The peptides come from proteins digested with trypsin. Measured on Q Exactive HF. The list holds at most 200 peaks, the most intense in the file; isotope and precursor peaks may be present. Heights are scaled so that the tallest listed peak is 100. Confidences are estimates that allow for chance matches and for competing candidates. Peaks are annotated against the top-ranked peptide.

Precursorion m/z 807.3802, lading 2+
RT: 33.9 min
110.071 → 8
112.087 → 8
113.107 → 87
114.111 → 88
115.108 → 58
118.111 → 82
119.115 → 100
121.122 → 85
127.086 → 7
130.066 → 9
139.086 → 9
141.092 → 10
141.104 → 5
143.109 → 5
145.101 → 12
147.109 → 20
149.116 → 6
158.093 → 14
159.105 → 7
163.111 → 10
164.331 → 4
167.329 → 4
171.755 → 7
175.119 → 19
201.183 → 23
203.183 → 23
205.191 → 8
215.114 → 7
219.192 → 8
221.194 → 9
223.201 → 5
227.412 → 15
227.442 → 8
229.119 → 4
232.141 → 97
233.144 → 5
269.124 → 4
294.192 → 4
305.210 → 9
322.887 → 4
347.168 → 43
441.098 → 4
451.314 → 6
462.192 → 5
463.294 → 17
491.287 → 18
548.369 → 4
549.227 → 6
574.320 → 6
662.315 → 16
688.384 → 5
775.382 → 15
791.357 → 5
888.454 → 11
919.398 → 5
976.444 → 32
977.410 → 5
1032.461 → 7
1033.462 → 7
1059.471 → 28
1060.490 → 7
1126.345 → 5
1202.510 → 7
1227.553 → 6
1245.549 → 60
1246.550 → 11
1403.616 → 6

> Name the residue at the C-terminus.
That is arginine (R).

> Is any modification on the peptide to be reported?
Yes, the following: an iTRAQ 8-plex tag on the N-terminus and oxidation on M2.

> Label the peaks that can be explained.
175.119 [y1], 232.141 [y2], 347.168 [y3], 462.192 [y4], 549.227 [y5], 662.315 [y6], 791.357 [y7], 919.398 [y9], 976.444 [y10], 491.287 [b1], 158.093 [y1-17], 215.114 [y2-17], 1059.471 [y11-64], 888.454 [b6-64], 463.294 [a1], 775.382 [p-64(2+)], 112.087 [R-17 immonium], 113.107 [reporter], 114.111 [reporter], 115.108 [reporter], 118.111 [reporter], 119.115 [reporter], 121.122 [reporter], 233.144 [y2+i]

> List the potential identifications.
(+304.21)-WM(+15.99)GGAELSDDGR
Reliability: high, 99%

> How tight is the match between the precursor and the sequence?
0.0 ppm, based on a calculated m/z of 807.3802.